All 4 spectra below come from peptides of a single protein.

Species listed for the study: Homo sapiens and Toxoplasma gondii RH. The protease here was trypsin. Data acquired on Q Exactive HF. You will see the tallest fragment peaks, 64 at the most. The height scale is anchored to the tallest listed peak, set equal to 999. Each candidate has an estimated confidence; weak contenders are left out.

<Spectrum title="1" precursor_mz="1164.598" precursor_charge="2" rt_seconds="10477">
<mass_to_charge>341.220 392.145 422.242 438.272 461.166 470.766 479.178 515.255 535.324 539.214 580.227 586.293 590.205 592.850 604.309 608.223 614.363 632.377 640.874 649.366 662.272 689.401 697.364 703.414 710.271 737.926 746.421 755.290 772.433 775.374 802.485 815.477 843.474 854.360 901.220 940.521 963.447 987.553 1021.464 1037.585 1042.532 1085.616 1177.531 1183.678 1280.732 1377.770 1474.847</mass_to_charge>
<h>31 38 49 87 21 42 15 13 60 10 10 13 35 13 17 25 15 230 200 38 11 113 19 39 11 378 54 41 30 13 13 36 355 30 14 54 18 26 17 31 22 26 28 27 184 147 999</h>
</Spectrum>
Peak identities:
y3 +PPK: 341.220
y4 +P: 438.272
y5 +P: 535.324
y6 +P: 632.377
y7 +A: 703.414
y8 +V: 802.485
y11 +GGA: 987.553
y13 +PV: 1183.678
y14 +P: 1280.732
y14^2: 640.874
y15^2 +P: 689.401
y16 +P: 1474.847
y16^2: 737.926
b4: 479.178
b5 +E: 608.223
b6 +F: 755.290
b7 +V: 854.360
b4-H2O: 461.166
b5-H2O: 590.205
a5: 580.227
internal EFD: 392.145
internal FDEF: 539.214
Rank 1: SEFDEFVPPPPVGGAVAPPPPPK
Estimated confidence: very high
Could also be: n/a

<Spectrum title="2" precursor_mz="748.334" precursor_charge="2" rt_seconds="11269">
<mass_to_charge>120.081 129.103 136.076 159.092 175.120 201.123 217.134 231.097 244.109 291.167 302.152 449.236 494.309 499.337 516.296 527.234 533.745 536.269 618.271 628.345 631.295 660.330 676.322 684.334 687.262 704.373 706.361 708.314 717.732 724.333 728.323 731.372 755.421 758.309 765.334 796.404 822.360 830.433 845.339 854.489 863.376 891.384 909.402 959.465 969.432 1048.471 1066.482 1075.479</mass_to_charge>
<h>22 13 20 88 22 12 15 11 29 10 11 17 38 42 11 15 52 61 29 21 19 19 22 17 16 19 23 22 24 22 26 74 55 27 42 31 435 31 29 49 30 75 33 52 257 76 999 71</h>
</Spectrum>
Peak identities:
y3 +SGK: 291.167
y5 +SA: 449.236
y6 +S: 536.269
y8 +GD: 708.314
y9 +G: 765.334
y10 +G: 822.360
y11 +F: 969.432
y12 +P: 1066.482
y12^2: 533.745
b2 +GW: 244.109
b4 +WP: 527.234
y1-H2O: 129.103
y12-H2O: 1048.471
y13-NH3^2: 618.271
internal PFG: 302.152
F immonium: 120.081
W immonium: 159.092
Rank 1: GWWPFGGGDSSASGK
Estimated confidence: very high
Could also be: n/a

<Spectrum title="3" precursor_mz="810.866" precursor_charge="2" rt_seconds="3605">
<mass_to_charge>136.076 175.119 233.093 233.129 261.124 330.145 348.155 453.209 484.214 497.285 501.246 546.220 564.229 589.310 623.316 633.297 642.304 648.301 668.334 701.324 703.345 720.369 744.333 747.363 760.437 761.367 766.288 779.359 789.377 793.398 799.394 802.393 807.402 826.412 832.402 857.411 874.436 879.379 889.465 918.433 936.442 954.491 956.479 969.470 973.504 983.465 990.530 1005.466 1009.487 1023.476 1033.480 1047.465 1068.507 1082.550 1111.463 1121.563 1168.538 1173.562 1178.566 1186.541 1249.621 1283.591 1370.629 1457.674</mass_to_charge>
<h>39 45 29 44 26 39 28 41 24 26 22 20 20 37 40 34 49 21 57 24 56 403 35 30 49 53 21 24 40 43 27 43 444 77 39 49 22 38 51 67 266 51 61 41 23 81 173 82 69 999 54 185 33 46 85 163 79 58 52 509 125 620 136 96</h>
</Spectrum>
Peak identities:
y1 +R: 175.119
y3 +YD: 453.209
y5 +GI: 623.316
y6 +P: 720.369
y7 +S: 807.402
y8 +E: 936.442
y9 +S: 1023.476
y10 +Y: 1186.541
y11 +P: 1283.591
y11^2: 642.304
y12 +S: 1370.629
y13 +S: 1457.674
y6-NH3: 703.345
y8-H2O: 918.433
y9-H2O: 1005.466
y11-H2O^2: 633.297
b2-H2O: 233.093
internal PY-CO: 233.129
internal PY: 261.124
internal SPY-H2O: 330.145
internal SPY: 348.155
internal PYSES: 564.229
Y immonium: 136.076
Rank 1: YSSPYSESPGIYDR
Estimated confidence: very high
Could also be: n/a
Likely interfering peptide: VGEAYQVLGDEERR/2 at m/z 810.91, with y4 589.310, b6 648.301, y7 874.436, y8 973.504

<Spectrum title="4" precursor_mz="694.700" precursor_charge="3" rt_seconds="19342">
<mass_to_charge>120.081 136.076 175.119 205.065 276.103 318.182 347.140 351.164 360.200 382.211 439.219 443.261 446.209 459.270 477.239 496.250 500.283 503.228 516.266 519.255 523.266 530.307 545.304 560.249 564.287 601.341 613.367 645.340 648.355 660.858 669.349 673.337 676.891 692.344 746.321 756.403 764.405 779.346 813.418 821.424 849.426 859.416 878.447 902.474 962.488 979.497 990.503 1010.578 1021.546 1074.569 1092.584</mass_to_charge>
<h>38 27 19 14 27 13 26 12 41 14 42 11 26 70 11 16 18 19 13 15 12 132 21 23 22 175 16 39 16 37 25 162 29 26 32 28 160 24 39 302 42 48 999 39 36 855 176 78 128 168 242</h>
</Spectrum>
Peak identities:
y1 +R: 175.119
y3 +AN: 360.200
y4 +V: 459.270
y5 +A: 530.307
y6 +A: 601.341
y7 +Y: 764.405
y8 +G: 821.424
y9 +G: 878.447
y10 +T: 979.497
y11 +L: 1092.584
b2 +M[+15.9949]G: 205.065
b3 +A: 276.103
b4 +A: 347.140
b5 +V: 446.209
b6 +G: 503.228
b7 +G: 560.249
b8 +I: 673.337
b11 +FGL: 990.503
y11-H2O: 1074.569
b5-CH4SO: 382.211
b7-CH4SO: 496.250
b9-CH4SO: 756.403
b10-H2O: 859.416
a8: 645.340
internal GIF: 318.182
F immonium: 120.081
Y immonium: 136.076
Rank 1: M[+15.9949]GAAVGGIFGLLTGGYAAVANR
Estimated confidence: very high
Could also be: n/a

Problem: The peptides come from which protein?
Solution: Reactive mitochondrial oxygen species modulator 1 domain-containing protein (BN1205_101250, B9PJA8, Toxoplasma gondii).

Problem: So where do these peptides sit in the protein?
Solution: GWWPFGGGDSSASGK (2-16), SEFDEFVPPPPVGGAVAPPPPPK (26-48), YSSPYSESPGIYDR (108-121), MGAAVGGIFGLLTGGYAAVANR (162-183).

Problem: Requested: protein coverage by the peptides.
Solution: Of 263 residues, they cover 74 (28%).